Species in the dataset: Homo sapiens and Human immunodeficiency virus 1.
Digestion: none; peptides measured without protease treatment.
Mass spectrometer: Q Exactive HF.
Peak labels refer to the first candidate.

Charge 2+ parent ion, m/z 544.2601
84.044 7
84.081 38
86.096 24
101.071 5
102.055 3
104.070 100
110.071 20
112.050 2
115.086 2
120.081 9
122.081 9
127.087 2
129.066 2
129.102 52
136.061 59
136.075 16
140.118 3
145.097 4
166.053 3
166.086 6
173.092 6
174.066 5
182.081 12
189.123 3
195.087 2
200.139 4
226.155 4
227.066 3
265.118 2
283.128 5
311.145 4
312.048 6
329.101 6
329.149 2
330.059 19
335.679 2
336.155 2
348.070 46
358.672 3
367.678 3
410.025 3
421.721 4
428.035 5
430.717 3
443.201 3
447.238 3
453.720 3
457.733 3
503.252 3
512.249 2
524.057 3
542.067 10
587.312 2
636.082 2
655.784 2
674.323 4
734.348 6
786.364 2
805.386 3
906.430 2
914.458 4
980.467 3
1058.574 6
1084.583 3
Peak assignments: y1 182.081 | y2 283.128 | b5 587.312 | b6 734.348 | b6++ 367.678 | b7 805.386 | b8 906.430 | b8++ 453.720 | y2-H2O 265.118 | y3-H2O 336.155 | b6-H2O++ 358.672 | imm E-H2O 84.044 | imm E 102.055 | imm Y 136.075
Top hit: TTREVM(+15.99)ATY (90%)
Chemical formula: C45H74N12O17S
Precursor error: +3.8 ppm
Bond coverage: 4 of 8
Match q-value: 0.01
Protein match: E3 ubiquitin-protein ligase listerin (LTN1, O94822)
Location: 1631-1639
Organism: Homo sapiens